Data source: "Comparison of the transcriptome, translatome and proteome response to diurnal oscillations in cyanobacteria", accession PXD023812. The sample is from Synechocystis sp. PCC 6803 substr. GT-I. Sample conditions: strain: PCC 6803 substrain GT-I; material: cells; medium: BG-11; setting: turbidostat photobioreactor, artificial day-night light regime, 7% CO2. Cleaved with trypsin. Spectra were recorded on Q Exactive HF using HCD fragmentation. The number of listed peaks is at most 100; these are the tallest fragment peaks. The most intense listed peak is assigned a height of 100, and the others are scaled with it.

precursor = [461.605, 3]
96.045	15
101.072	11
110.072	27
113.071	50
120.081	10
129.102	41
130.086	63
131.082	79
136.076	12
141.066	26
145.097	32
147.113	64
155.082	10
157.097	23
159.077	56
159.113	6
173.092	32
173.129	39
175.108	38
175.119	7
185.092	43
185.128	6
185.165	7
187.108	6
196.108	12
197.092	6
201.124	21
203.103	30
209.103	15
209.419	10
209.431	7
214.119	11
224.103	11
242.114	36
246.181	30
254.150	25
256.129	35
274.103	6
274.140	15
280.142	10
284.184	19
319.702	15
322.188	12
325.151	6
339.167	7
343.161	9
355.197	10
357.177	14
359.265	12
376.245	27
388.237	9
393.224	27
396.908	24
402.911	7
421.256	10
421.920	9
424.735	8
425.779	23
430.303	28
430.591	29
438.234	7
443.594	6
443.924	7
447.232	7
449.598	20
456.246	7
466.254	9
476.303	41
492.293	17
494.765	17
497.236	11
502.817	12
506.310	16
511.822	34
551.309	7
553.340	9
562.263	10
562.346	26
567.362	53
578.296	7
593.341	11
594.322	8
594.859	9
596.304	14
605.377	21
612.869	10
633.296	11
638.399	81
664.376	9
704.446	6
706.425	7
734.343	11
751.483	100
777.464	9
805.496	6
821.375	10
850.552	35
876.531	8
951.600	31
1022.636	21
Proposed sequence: GTTTATVLAHAIVK
Reliability: confident, 99%
Modified residues: none
Molecular formula: C61H107N17O19
Monoisotopic mass: 1381.7929 Da
Explained intensity: 68%
Bonds covered: 12 of 13
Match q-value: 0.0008
Source protein: Chaperonin GroEL 1 (groEL1, Q05972)
Residues: 87-100
Observed mass: 1381.793 Da
Cleavage: one end was not made by the enzyme
Peak labels: 110.072 imm(H) | 129.102 y1-H2O | 130.086 y1-NH3 | 131.082 a2 | 141.066 b2-H2O | 145.097 int TA-CO | 147.113 y1 | 155.082 int TA-H2O | 159.077 b2 | 173.092 int TA | 173.129 int TV-CO | 175.108 int TT-CO | 185.092 int TT-H2O | 185.128 int LA | 201.124 int TV | 203.103 int TT | 209.103 int AH | 242.114 b3-H2O | 246.181 y2 | 256.129 int TTA-H2O | 274.140 int TTA | 280.142 int AHA | 284.184 y5 2+ | 319.702 y6 2+ | 322.188 int LAH | 343.161 b4-H2O | 359.265 y3 | 376.245 y7 2+ | 393.224 int LAHA | 421.256 int VLAH | 425.779 y8 2+ | 430.303 y4 | 476.303 y9 2+ | 502.817 y10-H2O 2+ | 511.822 y10 2+ | 553.340 y11-H2O 2+ | 562.346 y11 2+ | 567.362 y5 | 612.869 y12 2+ | 638.399 y6 | 751.483 y7 | 850.552 y8 | 951.600 y9 | 1022.636 y10